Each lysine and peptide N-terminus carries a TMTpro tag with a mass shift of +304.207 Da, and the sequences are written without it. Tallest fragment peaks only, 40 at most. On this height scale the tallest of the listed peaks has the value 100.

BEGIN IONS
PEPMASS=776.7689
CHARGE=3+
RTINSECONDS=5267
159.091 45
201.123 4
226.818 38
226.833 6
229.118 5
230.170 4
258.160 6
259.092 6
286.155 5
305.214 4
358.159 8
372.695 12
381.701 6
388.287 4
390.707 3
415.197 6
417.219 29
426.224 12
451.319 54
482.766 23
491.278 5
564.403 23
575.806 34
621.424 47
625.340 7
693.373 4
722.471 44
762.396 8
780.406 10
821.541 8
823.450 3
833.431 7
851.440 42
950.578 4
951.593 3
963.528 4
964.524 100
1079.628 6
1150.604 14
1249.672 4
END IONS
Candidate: GETTSALWVEEVTGLK, very high
Bonds covered: 13 of 15; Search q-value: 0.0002; Protein match: Uncharacterized protein (Bd1668, Q6MMG3); Position in protein: 77-92; Neutral mass: 2327.285 Da
Explained peaks: 451.319 (y1 +K) | 564.403 (y2 +L) | 621.424 (y3 +G) | 722.471 (y4 +T) | 821.541 (y5 +V) | 950.578 (y6 +E) | 1079.628 (y7 +E) | 491.278 (b2 +GE) | 693.373 (b4 +TT) | 780.406 (b5 +S) | 851.440 (b6 +A) | 964.524 (b7 +L) | 1150.604 (b8 +W) | 1249.672 (b9 +V) | 762.396 (b5-H2O) | 833.431 (b6-H2O) | 823.450 (a6) | 201.123 (int VT) | 229.118 (int VE) | 258.160 (int WV-CO) | 259.092 (int EE) | 286.155 (int WV) | 358.159 (int VEE) | 415.197 (int WVE) | 159.091 (immonium W) | 305.214 (cleaved tag)

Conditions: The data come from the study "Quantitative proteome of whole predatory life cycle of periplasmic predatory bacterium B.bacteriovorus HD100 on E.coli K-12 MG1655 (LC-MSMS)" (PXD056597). The sample derives from Bdellovibrio bacteriovorus HD100. Sample conditions: strain: HD100 and K-12 MG1655; material: cell pellet; genotype: wild type; medium: Ca/HEPES buffer. The sample was digested using trypsin. The peptides were measured on Orbitrap Fusion Lumos.